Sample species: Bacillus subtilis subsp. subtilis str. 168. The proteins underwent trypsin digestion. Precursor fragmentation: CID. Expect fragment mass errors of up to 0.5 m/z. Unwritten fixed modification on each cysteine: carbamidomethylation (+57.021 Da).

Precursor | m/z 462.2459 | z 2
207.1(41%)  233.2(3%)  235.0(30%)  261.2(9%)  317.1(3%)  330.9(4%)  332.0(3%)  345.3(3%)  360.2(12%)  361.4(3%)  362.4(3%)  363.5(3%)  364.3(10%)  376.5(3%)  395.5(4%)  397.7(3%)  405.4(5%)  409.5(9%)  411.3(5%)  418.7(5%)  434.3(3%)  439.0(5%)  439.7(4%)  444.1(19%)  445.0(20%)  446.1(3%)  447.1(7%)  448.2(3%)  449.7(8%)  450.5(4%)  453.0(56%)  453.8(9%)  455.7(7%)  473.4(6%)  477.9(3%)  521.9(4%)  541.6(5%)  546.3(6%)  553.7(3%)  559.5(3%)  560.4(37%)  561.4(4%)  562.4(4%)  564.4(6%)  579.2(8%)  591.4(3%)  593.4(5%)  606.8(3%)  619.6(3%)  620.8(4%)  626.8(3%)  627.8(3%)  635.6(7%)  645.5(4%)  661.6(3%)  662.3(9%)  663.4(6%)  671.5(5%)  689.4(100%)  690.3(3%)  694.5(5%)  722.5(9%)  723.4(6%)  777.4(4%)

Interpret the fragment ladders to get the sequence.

Charge 2+ and m/z 462.2459 put the neutral mass of the precursor at 922.477 Da.

y ladder from the C-terminus, baseline water + proton = 19.018:
y2 261.2: +242.2 = perhaps E + L/I, or K/Q + N (order unknown)
y3 360.2: +99.0 = V
y4 473.4: +113.2 = L/I
y5 560.4: +87.0 = S
y6 689.4: +129.0 = E
Remaining mass between the last y ion and MH+: 234.1 = perhaps A + Y, or F + S, or H + P, or M(+15.99) + S (order unknown)

b series | from N-terminus | start H+ (1.007):
b2 235.0: +234.0 = perhaps A + Y, or F + S, or H + P, or M(+15.99) + S (order unknown)
b3 364.3: +129.3 = E
b5 564.4: +200.1 = perhaps A + E, or L/I + S, or T + V (order unknown)
b7 777.4: +213.0 = perhaps G + R, or N + V (order unknown)
MH+ minus water minus the last b ion: 128.1 = K/Q

The complement of y 261.2 lies 114.1 from b 777.4: N

The steps fix <234.0>ESLVN(K/Q), where a mass stands for residues that they leave open. Leu and Ile weigh the same, so both are written L.

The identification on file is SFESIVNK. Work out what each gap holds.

- SF: calculated 234.100, observed 234.0
Its calculated mass is 922.476 Da, and the precursor gives 922.477.

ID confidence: firm
Fragment assignments:
ion	m/z
a2+	207.1
b2+	235.0
y2+	261.2
y3+	360.2
y3+ isotope	361.4
b3+	364.3
precursor-H2O++	453.0
y4+	473.4
b5-H2O+	546.3
y5+	560.4
y5+ isotope	561.4
b5+	564.4
y6-H2O+	671.5
y6+	689.4
y6+ isotope	690.3
b7+	777.4